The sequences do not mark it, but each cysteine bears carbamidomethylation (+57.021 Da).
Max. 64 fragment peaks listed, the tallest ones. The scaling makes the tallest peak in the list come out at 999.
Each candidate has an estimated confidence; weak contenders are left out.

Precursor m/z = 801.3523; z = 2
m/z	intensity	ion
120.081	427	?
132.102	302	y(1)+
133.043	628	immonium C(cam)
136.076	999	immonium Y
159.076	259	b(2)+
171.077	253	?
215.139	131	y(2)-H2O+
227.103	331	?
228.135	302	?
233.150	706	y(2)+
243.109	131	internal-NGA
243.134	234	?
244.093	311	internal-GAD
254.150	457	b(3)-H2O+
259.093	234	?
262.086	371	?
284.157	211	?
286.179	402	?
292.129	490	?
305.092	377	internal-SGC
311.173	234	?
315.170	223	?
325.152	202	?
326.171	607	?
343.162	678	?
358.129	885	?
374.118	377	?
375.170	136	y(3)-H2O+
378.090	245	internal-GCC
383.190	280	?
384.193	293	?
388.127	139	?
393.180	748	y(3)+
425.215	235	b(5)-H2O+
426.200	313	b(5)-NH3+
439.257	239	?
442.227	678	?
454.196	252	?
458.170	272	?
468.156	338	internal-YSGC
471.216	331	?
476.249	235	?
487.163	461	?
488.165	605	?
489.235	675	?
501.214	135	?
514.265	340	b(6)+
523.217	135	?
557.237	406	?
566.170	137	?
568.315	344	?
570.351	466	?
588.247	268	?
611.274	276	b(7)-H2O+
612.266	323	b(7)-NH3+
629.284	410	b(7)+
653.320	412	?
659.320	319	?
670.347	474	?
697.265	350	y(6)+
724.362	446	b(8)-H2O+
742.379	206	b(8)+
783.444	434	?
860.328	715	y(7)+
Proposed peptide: ASLNGADIYSGCCTL (confidence 0.99)
Error: +2.4 ppm; Neutral mass: 1600.690 Da; Residues the ladder does not order: A1-S2, L3-A6, S10-C12

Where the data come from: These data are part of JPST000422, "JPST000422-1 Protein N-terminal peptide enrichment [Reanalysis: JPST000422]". The sample: run type: fraction series; organism: Homo sapiens; strain: HEK293T; material: cells; extract: TrypN digest, SCX salt gradient fractionation; fraction: SCX fraction 4. Proteolysis: trypsin. MS instrument: Orbitrap Fusion Lumos.